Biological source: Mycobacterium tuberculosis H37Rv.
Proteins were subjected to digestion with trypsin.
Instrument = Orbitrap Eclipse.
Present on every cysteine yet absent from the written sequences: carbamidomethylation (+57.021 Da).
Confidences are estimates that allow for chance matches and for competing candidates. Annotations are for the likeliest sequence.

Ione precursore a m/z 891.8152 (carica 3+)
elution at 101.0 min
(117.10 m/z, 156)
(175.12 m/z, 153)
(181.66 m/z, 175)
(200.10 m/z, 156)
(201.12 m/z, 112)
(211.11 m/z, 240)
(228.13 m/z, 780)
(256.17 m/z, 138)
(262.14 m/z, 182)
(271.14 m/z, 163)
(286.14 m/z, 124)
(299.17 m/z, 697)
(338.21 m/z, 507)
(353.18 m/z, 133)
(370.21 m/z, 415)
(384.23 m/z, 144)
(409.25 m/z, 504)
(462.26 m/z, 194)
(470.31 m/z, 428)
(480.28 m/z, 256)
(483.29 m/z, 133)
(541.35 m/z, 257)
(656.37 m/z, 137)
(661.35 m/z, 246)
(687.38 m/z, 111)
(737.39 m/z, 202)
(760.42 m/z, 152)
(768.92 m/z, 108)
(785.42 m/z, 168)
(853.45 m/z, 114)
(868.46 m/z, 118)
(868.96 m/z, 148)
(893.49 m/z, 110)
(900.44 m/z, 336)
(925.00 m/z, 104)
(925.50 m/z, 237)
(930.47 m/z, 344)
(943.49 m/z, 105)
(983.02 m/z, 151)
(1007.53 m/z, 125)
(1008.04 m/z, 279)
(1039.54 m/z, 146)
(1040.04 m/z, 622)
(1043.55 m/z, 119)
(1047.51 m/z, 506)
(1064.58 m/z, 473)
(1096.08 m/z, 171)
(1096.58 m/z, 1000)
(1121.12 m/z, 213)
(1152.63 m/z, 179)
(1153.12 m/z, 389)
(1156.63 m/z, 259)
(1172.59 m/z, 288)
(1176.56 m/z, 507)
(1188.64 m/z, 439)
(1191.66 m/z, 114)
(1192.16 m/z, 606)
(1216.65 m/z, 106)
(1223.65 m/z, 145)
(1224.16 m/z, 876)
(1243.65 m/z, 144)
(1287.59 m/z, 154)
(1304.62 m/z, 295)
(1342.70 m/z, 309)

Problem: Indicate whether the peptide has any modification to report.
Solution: Yes, it bears oxidation on M15.

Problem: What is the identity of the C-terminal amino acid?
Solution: Residue: lysine (K).

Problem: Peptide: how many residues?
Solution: The peptide is 24 residues long.

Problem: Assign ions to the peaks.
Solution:
b2: 228.13
b3: 299.17
b4: 370.21
y20 2+ M+1: 1153.12
y6: 661.35
b2-NH3: 211.11
y4: 462.26
y2: 262.14
y20 2+: 1152.63
y19 2+: 1096.08
int(QAA): 271.14
y7: 760.42
y15 2+ M+1: 868.96
y18 2+: 1039.54
y22 2+: 1223.65
int(QAAI): 384.23
int(AAI): 256.17
b4-NH3: 353.18
b5: 483.29
y15 2+: 868.46
y22-CH4SO 2+: 1191.66
b14-H2O 2+: 768.92
y11: 1216.65
y16 2+: 925.00

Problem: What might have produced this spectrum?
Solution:
  VQAAIINDLAERYPM[+15.9949]IVVAQTVDK 99%

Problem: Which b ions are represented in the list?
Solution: b2, b3, b4 and b5.

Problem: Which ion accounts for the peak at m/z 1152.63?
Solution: The peak at m/z 1152.63 is assigned to y20 2+, which represents the last 20 residues (IINDLAERYPMIVVAQTVDK), charge 2+.

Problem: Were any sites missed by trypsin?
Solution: Missed sites: 1, after R12.